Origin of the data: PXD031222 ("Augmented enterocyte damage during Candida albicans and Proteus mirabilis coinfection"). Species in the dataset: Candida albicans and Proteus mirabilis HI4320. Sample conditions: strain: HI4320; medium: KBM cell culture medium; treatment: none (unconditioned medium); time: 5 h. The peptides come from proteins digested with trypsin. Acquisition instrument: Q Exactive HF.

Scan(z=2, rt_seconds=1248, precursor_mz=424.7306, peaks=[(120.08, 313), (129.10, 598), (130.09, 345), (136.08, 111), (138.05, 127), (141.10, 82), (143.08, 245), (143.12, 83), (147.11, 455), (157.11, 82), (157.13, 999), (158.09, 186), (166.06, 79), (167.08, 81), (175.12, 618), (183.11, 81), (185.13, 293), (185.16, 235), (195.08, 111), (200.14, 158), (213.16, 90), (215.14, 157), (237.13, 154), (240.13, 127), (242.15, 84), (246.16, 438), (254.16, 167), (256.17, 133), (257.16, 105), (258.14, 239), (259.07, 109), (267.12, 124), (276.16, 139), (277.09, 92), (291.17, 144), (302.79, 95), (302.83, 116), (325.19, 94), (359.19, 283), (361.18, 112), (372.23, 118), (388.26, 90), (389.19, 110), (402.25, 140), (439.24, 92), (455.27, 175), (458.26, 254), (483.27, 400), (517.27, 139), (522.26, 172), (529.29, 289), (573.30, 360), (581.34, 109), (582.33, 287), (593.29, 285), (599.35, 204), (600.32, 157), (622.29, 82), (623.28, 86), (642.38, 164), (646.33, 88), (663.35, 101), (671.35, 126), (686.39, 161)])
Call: AALAVM[Oxidation]EK, moderate / AAIAVM[Oxidation]EK, very weak
The I/L forms fit the peaks equally well.
Assignments for the first candidate: [(129.10, "y1-H2O"), (130.09, "y1-NH3"), (143.08, "b2"), (147.11, "y1"), (256.17, "b3"), (258.14, "y2-H2O"), (276.16, "y2"), (359.19, "y3-CH4SO"), (458.26, "y4-CH4SO"), (522.26, "y4"), (529.29, "y5-CH4SO"), (573.30, "b6"), (593.29, "y5"), (642.38, "y6-CH4SO")]